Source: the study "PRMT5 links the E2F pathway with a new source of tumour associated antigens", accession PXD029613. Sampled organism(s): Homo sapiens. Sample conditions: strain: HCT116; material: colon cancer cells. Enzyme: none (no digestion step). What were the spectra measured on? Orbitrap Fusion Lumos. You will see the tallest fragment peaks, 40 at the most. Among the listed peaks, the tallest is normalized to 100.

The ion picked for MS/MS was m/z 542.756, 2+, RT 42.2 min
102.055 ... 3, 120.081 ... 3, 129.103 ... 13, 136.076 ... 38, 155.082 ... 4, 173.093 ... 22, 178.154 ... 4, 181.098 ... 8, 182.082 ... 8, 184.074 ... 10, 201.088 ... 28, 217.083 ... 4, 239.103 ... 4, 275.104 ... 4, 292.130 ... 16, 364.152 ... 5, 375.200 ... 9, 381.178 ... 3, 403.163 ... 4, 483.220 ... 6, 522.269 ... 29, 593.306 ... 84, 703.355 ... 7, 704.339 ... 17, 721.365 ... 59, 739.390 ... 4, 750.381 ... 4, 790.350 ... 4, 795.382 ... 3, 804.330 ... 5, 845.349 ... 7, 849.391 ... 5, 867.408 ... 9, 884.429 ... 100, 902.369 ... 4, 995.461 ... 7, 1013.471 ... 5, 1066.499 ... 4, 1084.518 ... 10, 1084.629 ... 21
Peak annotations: 884.429 -> y7 | 593.306 -> y5 | 721.365 -> y6 | 136.076 -> Y immonium | 522.269 -> y4 | 201.088 -> b2 | 173.093 -> a2 | 704.339 -> y6-NH3 | 292.130 -> internal YQ | 867.408 -> y7-NH3 | 375.200 -> y3 | 995.461 -> b8 | 703.355 -> y6-H2O | 849.391 -> b7-NH3 | 1013.471 -> y8 | 364.152 -> b3 | 102.055 -> E immonium | 120.081 -> F immonium
Ranked matches: {"AEYQAFREA": "secure, 99%"}
Modified residues: none | Elemental formula: C48H69N13O16 | Theoretical neutral mass: 1083.4985 Da | Bonds covered: 7 of 8 | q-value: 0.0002 | Source protein: Zinc finger CCCH-type with G patch domain-containing protein (ZGPAT, Q8N5A5) | Species: Homo sapiens | Observed mass: 1083.497 Da | Residues the ladder does not order: R7-E8